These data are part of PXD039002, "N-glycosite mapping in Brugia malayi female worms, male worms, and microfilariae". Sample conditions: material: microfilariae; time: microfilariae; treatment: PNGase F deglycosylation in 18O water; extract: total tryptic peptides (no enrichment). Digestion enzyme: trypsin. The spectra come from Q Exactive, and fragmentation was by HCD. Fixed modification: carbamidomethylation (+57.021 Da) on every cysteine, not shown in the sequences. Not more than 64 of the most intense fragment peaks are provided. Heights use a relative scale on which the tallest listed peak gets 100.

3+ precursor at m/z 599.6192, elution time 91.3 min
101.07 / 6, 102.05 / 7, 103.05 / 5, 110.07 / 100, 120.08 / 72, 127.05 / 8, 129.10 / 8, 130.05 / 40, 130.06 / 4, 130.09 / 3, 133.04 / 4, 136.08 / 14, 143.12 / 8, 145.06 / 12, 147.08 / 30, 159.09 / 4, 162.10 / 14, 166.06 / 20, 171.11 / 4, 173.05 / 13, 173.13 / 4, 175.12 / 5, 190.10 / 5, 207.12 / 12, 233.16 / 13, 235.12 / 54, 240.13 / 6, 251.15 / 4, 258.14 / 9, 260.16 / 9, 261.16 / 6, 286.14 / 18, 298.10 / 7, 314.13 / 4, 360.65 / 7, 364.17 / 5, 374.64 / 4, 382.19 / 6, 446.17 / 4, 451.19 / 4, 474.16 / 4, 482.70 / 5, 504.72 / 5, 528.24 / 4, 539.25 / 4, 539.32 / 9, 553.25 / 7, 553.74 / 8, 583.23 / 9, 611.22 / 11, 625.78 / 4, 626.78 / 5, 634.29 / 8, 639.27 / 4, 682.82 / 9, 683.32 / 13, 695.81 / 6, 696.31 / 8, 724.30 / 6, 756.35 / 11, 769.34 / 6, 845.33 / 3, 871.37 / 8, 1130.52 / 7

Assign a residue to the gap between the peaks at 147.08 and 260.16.
The observed gap, 113.08, agrees with the residue mass of leucine or isoleucine (L/I), 113.08.

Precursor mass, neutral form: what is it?
Subtract 1.00728 from the m/z and multiply the result by 3: 1795.836 Da.

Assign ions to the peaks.
147.08 (y1) | 260.16 (y2) | 1130.52 (y9) | 634.29 (y10 2+) | 682.82 (y11 2+) | 756.35 (y12 2+) | 173.05 (b2) | 286.14 (b3) | 639.27 (b11 2+) | 695.81 (b12 2+) | 769.34 (b13 2+) | 130.05 (y1-NH3) | 625.78 (y10-NH3 2+) | 145.06 (a2) | 258.14 (a3) | 143.12 (int. GL-CO) | 171.11 (int. GL) | 207.12 (int. PH-CO) | 233.16 (int. LF-CO) | 235.12 (int. PH) | 251.15 (int. HL) | 261.16 (int. LF) | 298.10 (int. CH) | 314.13 (int. PTD) | 382.19 (int. FPH) | 451.19 (int. HPTD) | 474.16 (int. PTDC) | 611.22 (int. PTDCH) | 724.30 (int. PTDCHL) | 101.07 (imm Q) | 110.07 (imm H) | 120.08 (imm F) | 133.04 (imm C(cam)) | 683.32 (y11 2+ 13C) | 696.31 (b12 2+ 13C)

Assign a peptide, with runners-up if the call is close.
#1 DGLFPHPTDCHLFIQ	secure, 99%